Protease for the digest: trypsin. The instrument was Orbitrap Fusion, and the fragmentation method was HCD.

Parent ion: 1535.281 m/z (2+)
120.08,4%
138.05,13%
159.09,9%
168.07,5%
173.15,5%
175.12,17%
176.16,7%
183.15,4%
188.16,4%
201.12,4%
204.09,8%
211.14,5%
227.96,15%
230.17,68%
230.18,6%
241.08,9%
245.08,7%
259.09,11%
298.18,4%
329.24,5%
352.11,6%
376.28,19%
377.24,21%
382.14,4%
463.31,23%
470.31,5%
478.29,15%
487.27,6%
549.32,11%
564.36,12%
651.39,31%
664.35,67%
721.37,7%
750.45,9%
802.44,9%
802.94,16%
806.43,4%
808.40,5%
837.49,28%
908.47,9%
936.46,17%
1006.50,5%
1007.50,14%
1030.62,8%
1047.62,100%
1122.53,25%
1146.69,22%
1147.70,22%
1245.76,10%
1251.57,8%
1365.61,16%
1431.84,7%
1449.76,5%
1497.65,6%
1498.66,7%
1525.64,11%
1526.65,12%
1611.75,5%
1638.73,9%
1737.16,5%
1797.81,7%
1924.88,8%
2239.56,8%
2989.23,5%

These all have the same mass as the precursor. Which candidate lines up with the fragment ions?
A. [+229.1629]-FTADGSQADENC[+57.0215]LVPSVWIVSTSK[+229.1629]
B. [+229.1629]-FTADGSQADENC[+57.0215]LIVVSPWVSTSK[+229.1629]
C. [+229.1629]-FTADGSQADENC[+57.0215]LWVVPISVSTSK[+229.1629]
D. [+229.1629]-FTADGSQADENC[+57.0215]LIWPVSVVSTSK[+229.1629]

C, peptide [+229.1629]-FTADGSQADENC[+57.0215]LWVVPISVSTSK[+229.1629]. The matched b and y ions number 19 for A, 19 for B, 23 for C and 19 for D.

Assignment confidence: 99%
Explained peaks: 120.08: imm(F), 159.09: imm(W), 183.15: internal PI-CO, 201.12: internal IS, 211.14: internal PI, 230.17: intact tag, 245.08: internal DE, 298.18: internal PIS, 376.28: y1, 377.24: b1, 463.31: y2, 478.29: b2, 549.32: b3, 564.36: y3, 651.39: y4, 664.35: b4, 721.37: b5, 750.45: y5, 808.40: b6, 837.49: y6, 908.47: a7, 936.46: b7, 1007.50: b8, 1047.62: y8, 1122.53: b9, 1146.69: y9, 1147.70: y9 isotope, 1245.76: y10, 1251.57: b10, 1365.61: b11, 1431.84: y11, 1497.65: a12, 1498.66: a12 isotope, 1525.64: b12, 1526.65: b12 isotope, 1638.73: b13